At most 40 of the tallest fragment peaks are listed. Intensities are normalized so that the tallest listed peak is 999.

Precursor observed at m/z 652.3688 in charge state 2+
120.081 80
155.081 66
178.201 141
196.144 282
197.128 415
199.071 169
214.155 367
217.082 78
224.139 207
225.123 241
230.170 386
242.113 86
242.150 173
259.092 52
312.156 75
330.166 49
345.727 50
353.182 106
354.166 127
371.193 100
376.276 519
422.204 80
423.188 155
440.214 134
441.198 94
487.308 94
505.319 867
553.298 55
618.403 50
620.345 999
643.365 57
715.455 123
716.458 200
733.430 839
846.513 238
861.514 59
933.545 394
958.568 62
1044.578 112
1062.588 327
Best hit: QLESLIDEK(+229.16)
Posterior probability: 99%
Modified residues: a TMT 6/10/11-plex tag on K9; Monoisotopic mass: 1302.7234 Da; Share of listed intensity explained: 78%; Bonds covered: 7 of 8; Precursor neutral mass: 1302.723 Da
Identified fragments:
376.276 y_1
505.319 y_2
620.345 y_3
733.430 y_4
846.513 y_5
933.545 y_6
1062.588 y_7
242.150 b_2
371.193 b_3
487.308 y_2-H2O
1044.578 y_7-H2O
224.139 b_2-H2O
225.123 b_2-NH3
353.182 b_3-H2O
354.166 b_3-NH3
440.214 b_4-H2O
441.198 b_4-NH3
553.298 b_5-H2O
214.155 a_2
643.365 p-H2O^2
199.071 internal-ES-H2O
217.082 internal-ES
312.156 internal-LES-H2O
330.166 internal-LES
230.170 cleaved tag

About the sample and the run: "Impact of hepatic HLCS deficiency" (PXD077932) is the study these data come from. Sample: Mus musculus. enzyme=trypsin. Setup: Orbitrap Fusion Lumos, HCD.